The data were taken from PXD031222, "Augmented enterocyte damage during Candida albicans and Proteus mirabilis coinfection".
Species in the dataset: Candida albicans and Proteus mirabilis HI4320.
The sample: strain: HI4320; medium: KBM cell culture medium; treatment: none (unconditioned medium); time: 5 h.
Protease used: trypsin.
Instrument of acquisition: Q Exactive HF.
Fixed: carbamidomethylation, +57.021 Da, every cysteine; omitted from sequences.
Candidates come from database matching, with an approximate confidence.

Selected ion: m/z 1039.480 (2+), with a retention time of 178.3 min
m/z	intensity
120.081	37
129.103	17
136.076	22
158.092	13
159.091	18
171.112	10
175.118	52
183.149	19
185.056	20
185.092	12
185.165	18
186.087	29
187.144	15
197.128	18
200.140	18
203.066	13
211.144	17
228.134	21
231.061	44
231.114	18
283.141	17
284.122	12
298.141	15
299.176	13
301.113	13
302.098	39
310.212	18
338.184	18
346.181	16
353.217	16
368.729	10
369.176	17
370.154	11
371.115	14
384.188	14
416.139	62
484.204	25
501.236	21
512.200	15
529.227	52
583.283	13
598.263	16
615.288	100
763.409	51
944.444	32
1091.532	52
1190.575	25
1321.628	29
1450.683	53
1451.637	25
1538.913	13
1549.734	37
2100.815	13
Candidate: DDANLVEMVFTLDNYYR
Confidence: 0.99
Modifications: none | Formula: C92H136N22O31S | Calculated mass: 2076.9463 Da | Share of listed intensity explained: 63% | Cleavages seen: 13 of 16 | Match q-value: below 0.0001 | Protein's organism: Proteus mirabilis | Residues whose order the peaks leave open: T11-D13
Assignments:
mz,ion
615.288,y4
416.139,b4
1450.683,y11
175.118,y1
1091.532,y8
529.227,b5
231.061,b2
302.098,b3
120.081,imm(F)
1549.734,y12
944.444,y7
186.087,internal AN
1321.628,y10
1190.575,y9
136.076,imm(Y)
228.134,internal NL
501.236,y3
338.184,y2
231.114,internal MV
200.140,internal NL-CO
598.263,y4-NH3
512.200,b5-NH3
158.092,y1-NH3
203.066,a2
301.113,internal DAN